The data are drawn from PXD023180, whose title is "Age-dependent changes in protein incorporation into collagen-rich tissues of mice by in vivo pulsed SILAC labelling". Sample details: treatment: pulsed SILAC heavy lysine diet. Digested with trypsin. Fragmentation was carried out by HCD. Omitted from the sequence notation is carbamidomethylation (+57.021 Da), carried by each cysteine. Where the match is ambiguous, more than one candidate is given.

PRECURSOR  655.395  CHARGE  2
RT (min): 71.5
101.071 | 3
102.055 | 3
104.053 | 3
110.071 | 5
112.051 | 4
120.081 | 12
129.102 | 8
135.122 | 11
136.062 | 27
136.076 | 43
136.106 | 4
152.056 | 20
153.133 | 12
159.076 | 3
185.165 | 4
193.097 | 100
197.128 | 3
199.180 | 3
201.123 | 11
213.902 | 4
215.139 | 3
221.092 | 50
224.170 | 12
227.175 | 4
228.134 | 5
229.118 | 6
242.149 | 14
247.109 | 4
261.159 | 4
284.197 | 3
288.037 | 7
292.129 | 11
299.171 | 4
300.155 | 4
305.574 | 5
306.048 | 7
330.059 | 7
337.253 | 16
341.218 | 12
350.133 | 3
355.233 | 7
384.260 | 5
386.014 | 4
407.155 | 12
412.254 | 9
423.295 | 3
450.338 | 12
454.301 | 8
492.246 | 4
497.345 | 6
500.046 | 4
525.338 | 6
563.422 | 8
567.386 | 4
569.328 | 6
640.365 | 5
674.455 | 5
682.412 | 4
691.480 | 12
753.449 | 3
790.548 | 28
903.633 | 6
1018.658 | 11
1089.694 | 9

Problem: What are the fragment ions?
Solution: imm(Q) = 101.071 | y1-H2O = 135.122 | imm(Y) = 136.076 | y1-NH3 = 136.106 | y1 = 153.133 | a2 = 193.097 | int(LL-CO) = 199.180 | int(DI-CO) = 201.123 | b2 = 221.092 | y2 = 224.170 | int(LL) = 227.175 | int(VQ) = 228.134 | int(DI) = 229.118 | int(QL) = 242.149 | b3 = 292.129 | int(ADI) = 300.155 | y3 = 337.253 | int(IVQ) = 341.218 | int(YAD) = 350.133 | int(QLL) = 355.233 | b4 = 407.155 | y4 = 450.338 | int(IVQL) = 454.301 | y5 = 563.422 | y6-NH3 = 674.455 | y6 = 691.480 | y7 = 790.548 | y8 = 903.633 | y9 = 1018.658 | y10 = 1089.694

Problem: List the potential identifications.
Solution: GYADIVQLLLAK[+6.0201] (confidence 99%)